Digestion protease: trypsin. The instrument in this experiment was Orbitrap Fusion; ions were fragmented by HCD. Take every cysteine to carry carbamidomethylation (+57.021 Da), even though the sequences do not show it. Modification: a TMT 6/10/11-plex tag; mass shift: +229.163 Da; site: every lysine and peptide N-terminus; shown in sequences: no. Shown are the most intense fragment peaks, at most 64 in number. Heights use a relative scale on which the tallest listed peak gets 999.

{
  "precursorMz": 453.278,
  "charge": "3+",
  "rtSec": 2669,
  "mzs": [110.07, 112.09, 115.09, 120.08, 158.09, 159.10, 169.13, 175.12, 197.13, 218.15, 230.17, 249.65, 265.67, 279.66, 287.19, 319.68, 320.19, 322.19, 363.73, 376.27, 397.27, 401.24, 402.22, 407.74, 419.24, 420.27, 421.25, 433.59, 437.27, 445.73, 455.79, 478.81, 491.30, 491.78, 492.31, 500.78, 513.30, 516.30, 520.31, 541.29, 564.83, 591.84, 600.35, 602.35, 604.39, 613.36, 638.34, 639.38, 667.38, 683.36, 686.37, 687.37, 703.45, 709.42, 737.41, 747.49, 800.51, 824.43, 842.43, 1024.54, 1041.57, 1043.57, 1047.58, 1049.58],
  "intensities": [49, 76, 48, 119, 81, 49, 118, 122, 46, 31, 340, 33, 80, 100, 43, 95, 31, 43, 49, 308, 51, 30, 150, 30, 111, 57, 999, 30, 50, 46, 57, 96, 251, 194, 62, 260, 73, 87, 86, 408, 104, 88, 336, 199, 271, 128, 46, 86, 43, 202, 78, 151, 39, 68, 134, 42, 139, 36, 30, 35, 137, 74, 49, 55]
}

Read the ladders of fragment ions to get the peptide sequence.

The precursor ion at m/z 453.278 carries charge 3+, so its neutral mass is 1356.812 Da.

In the y series, reading runs from the C-terminus and begins at water plus a proton (19.018):
y1 376.27: +357.25 = K(+229.16)
y2 491.30: +115.03 = D
y3 604.39: +113.09 = L/I
y4 703.45: +99.06 = V
y5 800.51: +97.06 = P
From: last y ion; to: whole peptide (MH+); difference: 557.31 = a stretch that the mass alone does not identify

The b ions, taken from the N-terminus, build up from a proton (1.007):
b1 287.19: +286.18 = G with the terminal +229.16
b2 402.22: +115.03 = D

From b 402.22, y 800.51 and the neutral mass: 156.10 = R

The peptide GDRPVLDK is the match, with a theoretical mass of 1356.813 Da. Note that the steps do not separate L from I.

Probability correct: 0.99
Labelled peaks: [(112.09, "Imm-R-NH3"), (230.17, "whole tag"), (279.66, "b3++"), (287.19, "b1"), (319.68, "b4-NH3++"), (376.27, "y1"), (402.22, "b2"), (478.81, "y6++"), (491.30, "y2"), (491.78, "b7++"), (541.29, "b3-NH3"), (604.39, "y3"), (638.34, "b4-NH3"), (703.45, "y4"), (737.41, "b5-NH3"), (800.51, "y5")]